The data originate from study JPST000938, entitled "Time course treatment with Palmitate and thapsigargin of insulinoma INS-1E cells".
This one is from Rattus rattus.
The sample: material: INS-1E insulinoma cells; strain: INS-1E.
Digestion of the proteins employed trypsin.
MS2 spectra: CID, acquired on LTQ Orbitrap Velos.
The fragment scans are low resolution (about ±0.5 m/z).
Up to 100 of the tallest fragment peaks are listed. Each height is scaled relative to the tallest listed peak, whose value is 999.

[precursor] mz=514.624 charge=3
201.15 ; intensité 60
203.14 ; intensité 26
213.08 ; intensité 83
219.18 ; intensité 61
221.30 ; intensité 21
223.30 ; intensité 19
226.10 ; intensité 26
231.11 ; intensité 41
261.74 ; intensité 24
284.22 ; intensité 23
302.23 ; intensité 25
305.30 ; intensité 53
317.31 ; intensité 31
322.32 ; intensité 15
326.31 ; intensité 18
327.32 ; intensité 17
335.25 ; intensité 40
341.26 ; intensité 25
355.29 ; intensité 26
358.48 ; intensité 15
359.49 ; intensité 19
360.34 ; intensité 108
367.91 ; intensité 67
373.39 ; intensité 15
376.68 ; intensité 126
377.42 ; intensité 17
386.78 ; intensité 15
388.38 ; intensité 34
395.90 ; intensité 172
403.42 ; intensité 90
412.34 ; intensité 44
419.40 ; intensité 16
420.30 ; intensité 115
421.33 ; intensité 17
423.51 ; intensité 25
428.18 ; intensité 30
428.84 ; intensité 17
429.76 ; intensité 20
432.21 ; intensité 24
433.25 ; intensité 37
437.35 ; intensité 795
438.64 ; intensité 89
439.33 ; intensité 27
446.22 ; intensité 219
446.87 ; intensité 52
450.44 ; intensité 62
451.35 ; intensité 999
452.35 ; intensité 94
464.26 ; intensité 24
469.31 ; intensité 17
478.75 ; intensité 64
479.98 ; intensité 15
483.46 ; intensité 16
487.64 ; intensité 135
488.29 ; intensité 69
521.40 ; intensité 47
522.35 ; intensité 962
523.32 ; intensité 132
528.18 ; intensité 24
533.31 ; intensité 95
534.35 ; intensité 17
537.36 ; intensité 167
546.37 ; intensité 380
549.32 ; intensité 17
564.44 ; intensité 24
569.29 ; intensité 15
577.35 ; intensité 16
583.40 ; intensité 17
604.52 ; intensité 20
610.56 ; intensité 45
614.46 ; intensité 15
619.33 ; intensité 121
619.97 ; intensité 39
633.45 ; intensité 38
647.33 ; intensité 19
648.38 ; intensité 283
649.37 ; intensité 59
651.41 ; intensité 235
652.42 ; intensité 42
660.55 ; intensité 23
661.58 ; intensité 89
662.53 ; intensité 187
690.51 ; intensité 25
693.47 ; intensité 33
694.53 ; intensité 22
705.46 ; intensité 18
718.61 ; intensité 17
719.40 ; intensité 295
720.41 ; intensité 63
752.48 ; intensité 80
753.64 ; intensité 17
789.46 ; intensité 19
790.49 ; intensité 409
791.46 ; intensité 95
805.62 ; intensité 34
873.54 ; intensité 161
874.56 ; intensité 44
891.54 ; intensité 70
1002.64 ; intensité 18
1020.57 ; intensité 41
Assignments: 451.35 [y1], 522.35 [y2], 261.74 [y2++], 651.41 [y3], 752.48 [y4], 376.68 [y4++], 412.34 [y5++], 420.30 [b1], 533.31 [b2], 648.38 [b3], 719.40 [b4], 360.34 [b4++], 790.49 [b5], 395.90 [b5++], 891.54 [b6], 446.22 [b6++], 1020.57 [b7], 546.37 [b8++], 633.45 [y3-H2O], 403.42 [y5-H2O++], 873.54 [b6-H2O], 437.35 [b6-H2O++], 537.36 [b8-H2O++], 421.33 [b1 13C], 452.35 [y1 13C], 523.32 [y2 13C], 534.35 [b2 13C], 649.37 [b3 13C], 652.42 [y3 13C], 720.41 [b4 13C], 753.64 [y4 13C], 791.46 [b5 13C], 874.56 [b6-H2O 13C]
Rank 1: (+304.21)-DIDAATEAK(+304.21)
Confidence in the match: very strong, 99%
Competing matches: none close
PTMs: an iTRAQ 8-plex tag on the N-terminus and an iTRAQ 8-plex tag on K9 | Monoisotopic mass: 1540.8558 Da | Share of listed intensity explained: 73% | Backbone bonds with an ion: 8 of 8 | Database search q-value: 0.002 | Source protein: Oxysterol-binding protein (Osbpl9, A0A8I6ANM6) | Location: 703-711 | Neutral mass: 1540.850 Da | Order taken from the database: none